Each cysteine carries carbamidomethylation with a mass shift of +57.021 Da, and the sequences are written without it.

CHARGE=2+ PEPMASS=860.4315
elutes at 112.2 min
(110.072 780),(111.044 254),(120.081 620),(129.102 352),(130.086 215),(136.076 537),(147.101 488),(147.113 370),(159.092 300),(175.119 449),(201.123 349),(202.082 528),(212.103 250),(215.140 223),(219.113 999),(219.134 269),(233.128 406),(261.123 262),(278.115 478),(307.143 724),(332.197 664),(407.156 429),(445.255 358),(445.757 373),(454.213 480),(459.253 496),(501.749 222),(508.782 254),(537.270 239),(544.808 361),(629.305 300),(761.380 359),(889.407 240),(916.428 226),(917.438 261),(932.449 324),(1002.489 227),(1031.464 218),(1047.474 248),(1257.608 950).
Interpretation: FAIMPLDGNPVSSESR
Estimated probability: 85%
Other contenders: none of these [15%]
Mass error: +10.9 ppm; Share of listed intensity explained: 31%; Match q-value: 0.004; Organism: Chlamydomonas reinhardtii
Explained peaks:
- immonium F, 120.081
- y1, 175.119
- b2, 219.113
- b3, 332.197
- y12 2+, 629.305
- y7, 761.380
- y9, 932.449
- y10, 1047.474
- y12, 1257.608

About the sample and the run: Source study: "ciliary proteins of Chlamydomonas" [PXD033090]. Species: Chlamydomonas reinhardtii. Conditions of this sample: strain: 21gr (CC-1690, mt+); genotype: wild type; material: cilia. Peptides were generated by digestion with trypsin. Instrument: Q Exactive HF (fragmentation by HCD).